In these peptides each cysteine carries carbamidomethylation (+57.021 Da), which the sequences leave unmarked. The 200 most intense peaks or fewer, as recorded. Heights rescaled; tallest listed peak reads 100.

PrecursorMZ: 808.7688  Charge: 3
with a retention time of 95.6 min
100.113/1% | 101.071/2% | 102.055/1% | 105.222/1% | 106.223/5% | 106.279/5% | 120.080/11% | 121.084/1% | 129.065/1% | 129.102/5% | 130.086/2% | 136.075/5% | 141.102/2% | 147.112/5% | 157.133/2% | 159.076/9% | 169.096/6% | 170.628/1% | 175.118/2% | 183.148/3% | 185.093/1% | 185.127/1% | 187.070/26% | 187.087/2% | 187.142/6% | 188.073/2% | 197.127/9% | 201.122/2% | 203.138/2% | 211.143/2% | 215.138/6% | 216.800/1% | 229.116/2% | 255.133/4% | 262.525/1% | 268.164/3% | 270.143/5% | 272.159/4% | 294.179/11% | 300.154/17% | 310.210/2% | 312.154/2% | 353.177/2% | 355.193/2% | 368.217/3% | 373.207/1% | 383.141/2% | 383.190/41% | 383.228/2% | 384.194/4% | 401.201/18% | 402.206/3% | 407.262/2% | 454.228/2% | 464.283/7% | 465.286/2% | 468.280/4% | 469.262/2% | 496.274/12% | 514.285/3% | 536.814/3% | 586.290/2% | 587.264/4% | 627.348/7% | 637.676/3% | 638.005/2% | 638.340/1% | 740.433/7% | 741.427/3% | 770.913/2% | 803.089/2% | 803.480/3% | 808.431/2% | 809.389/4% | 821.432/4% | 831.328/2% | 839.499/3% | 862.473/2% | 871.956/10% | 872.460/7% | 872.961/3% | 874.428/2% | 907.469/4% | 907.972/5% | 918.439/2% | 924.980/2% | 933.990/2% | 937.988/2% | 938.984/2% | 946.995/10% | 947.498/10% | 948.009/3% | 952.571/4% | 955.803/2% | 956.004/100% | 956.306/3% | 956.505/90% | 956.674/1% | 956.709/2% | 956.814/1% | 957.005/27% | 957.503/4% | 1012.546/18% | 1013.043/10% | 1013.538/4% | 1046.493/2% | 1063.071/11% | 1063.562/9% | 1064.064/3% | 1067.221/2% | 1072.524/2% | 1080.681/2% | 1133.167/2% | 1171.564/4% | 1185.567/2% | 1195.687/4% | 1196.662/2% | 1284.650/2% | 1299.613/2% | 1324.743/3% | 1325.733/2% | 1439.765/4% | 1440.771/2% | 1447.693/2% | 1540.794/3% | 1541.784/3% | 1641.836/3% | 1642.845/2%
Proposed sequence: DALTLPATTTDEDKLVLYGLFK (prob. 0.99)
Modified residues: none
Molecular formula: C111H178N24O36
Precursor mass error: +0.4 ppm
Bonds covered: 19 of 21
Marked peaks:
| m/z | ion |
|---|---|
| 147.112 | y1 |
| 294.179 | y2 |
| 407.262 | y3 |
| 464.283 | y4 |
| 627.348 | y5 |
| 740.433 | y6 |
| 839.499 | y7 |
| 952.571 | y8 |
| 1080.681 | y9 |
| 1324.743 | y11 |
| 1439.765 | y12 |
| 770.913 | y13²⁺ |
| 821.432 | y14²⁺ |
| 871.956 | y15²⁺ |
| 907.469 | y16²⁺ |
| 956.004 | y17²⁺ |
| 1012.546 | y18²⁺ |
| 1063.071 | y19²⁺ |
| 187.070 | b2 |
| 300.154 | b3 |
| 401.201 | b4 |
| 514.285 | b5 |
| 129.102 | y1-H2O |
| 130.086 | y1-NH3 |
| 468.280 | y8-NH3²⁺ |
| 946.995 | y17-H2O²⁺ |
| 383.190 | b4-H2O |
| 496.274 | b5-H2O |
| 159.076 | a2 |
| 272.159 | a3 |
| 373.207 | a4 |
| 803.089 | precursor-NH3³⁺ |
| 141.102 | int PA-CO |
| 157.133 | int AL-CO |
| 169.096 | int PA |
| 183.148 | int LP-CO |
| 185.127 | int AL |
| 187.142 | int LT-CO |
| 197.127 | int LT-H2O |
| 211.143 | int LP |
| 215.138 | int LT |
| 270.143 | int PAT |
| 383.228 | int TLPA |
| 587.264 | int PATTTD |
| 102.055 | imm E |
| 120.080 | imm F |
| 136.075 | imm Y |
| 121.084 | imm F+i |
| 188.073 | b2+i |
| 384.194 | b4-H2O+i |
| 402.206 | b4+i |
| 465.286 | y4+i |
| 872.460 | y15²⁺+i |
| 872.961 | y15²⁺+2i |
| 907.972 | y16²⁺+i |
| 947.498 | y17-H2O²⁺+i |
| 956.505 | y17²⁺+i |
| 1013.043 | y18²⁺+i |
| 1013.538 | y18²⁺+2i |
| 1440.771 | y12+i |

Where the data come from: The sample material stems from Marchantia polymorpha. Experimental condition: run type: fraction series; material: thallus with rhizoids; pooled conditions: Tak-1, Tak-2, Mpfer-1, Mpmri-1; extract: strong cation exchange fractionation; fraction: SCX fraction 6. The proteins underwent trypsin digestion. Peptides were fragmented with HCD and the spectra were recorded on Q Exactive Plus.